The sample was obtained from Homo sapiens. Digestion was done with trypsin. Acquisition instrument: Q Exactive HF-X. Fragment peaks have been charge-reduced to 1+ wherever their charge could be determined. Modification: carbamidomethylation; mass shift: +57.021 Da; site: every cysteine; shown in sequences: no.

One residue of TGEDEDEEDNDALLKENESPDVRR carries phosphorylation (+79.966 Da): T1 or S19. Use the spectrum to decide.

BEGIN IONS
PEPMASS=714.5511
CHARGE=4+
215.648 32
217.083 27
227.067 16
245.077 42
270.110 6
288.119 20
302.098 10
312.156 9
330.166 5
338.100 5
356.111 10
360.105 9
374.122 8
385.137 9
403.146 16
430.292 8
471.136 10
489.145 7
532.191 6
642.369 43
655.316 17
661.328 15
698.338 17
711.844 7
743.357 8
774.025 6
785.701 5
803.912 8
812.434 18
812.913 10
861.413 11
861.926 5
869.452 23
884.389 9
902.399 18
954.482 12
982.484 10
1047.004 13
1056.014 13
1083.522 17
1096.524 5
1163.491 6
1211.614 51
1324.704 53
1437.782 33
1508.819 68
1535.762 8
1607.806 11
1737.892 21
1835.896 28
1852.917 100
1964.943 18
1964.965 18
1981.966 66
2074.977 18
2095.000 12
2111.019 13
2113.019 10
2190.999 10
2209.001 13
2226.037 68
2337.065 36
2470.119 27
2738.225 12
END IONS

The peptide is TGEDEDEEDNDALLKENES[Phospho]PDVRR; the site is S19. S19 accounts for b3+ at 288.119, b4+ at 403.146 and y15+ at 1835.896, which T1 cannot do.

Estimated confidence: 99%
Identified fragments: 430.292: y3+ +VRR, 215.648: y3++, 642.369: y5+ +PD, 711.844: y11++, 1535.762: y12+ +L, 803.912: y13++ +A, 861.413: y14++ +D, 1835.896: y15+ +N, 2209.001: y18+ +EED, 288.119: b3+ +TGE, 403.146: b4+ +D, 532.191: b5+ +E, 954.482: y8-H3PO4+, 1083.522: y9-H3PO4+, 1163.491: y9-H2O+, 1211.614: y10-H3PO4+, 1324.704: y11-H3PO4+, 1437.782: y12-H3PO4+, 1508.819: y13-H3PO4+, 812.434: y14-H3PO4++, 1737.892: y15-H3PO4+, 869.452: y15-H3PO4++, 1852.917: y16-H3PO4+, 1981.966: y17-H3PO4+, 2111.019: y18-H3PO4+, 2190.999: y18-H2O+, 1056.014: y18-H3PO4++, 2226.037: y19-H3PO4+, 2470.119: y21-H3PO4+, 270.110: b3-H2O+, 385.137: b4-H2O+, 217.083: internal ED-CO, 227.067: internal ED-H2O, 245.077: internal ED, 302.098: internal GED, 312.156: internal PDV, 356.111: internal EDE-H2O, 360.105: internal DED, 374.122: internal EDE, 489.145: internal EDED